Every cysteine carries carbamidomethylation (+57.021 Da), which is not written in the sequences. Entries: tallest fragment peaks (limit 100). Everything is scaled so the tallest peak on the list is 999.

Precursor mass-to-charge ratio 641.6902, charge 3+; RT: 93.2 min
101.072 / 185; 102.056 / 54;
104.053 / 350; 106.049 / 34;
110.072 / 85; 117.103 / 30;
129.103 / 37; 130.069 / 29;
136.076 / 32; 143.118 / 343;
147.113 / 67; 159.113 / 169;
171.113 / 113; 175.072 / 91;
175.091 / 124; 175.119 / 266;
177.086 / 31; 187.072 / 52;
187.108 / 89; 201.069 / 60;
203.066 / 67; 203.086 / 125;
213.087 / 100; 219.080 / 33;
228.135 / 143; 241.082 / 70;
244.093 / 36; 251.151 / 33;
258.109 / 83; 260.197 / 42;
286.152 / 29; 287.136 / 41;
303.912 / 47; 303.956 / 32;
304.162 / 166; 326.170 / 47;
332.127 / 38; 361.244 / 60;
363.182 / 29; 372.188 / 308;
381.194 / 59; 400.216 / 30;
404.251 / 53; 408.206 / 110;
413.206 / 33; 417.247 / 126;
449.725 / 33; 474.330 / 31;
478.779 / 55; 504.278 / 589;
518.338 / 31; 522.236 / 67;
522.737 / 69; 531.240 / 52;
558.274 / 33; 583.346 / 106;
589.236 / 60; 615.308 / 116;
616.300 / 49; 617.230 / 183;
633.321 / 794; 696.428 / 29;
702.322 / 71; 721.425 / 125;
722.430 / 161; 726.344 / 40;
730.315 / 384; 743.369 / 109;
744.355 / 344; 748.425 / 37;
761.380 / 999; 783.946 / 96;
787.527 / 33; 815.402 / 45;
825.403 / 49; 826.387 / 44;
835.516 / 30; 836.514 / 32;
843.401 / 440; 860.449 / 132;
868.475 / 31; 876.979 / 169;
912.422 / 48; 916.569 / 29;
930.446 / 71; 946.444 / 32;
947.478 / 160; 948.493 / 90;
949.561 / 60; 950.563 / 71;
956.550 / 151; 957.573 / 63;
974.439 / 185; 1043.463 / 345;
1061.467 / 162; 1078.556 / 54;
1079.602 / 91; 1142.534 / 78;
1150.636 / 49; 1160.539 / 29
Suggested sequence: GLGEAGGHSQIESILITIK
Estimated confidence: probable, 90%
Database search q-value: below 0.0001; Protein match: Mucin-2 (Muc2, Q80Z19); Protein positions: 78-96; Species: Mus musculus; Observed mass: 1922.049 Da; Residues the ladder does not order: G1-L2, G6-I11, S13-L15
Ion assignments: 101.072 (Imm-Q); 102.056 (Imm-E); 110.072 (Imm-H); 129.103 (y1-H2O); 143.118 (a2); 147.113 (y1); 171.113 (b2); 228.135 (b3); 260.197 (y2); 361.244 (y3); 474.330 (y4); 748.425 (y14++); 783.946 (y15++); 787.527 (y7); 876.979 (y17++); 916.569 (y8)
Probably mixed in: DPIPYLPPLEK, 2+, precursor 641.36. Ions: 213.087 (b2); 326.170 (b3); 583.346 (y5); 696.428 (y6); 956.550 (y8)

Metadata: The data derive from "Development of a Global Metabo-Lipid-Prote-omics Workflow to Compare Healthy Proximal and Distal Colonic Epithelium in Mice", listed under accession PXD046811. Biological source: Mus musculus. Recorded for this sample: genotype: wild type; health: healthy. Digestion: trypsin. Instrument and fragmentation method: Q Exactive HF-X, HCD.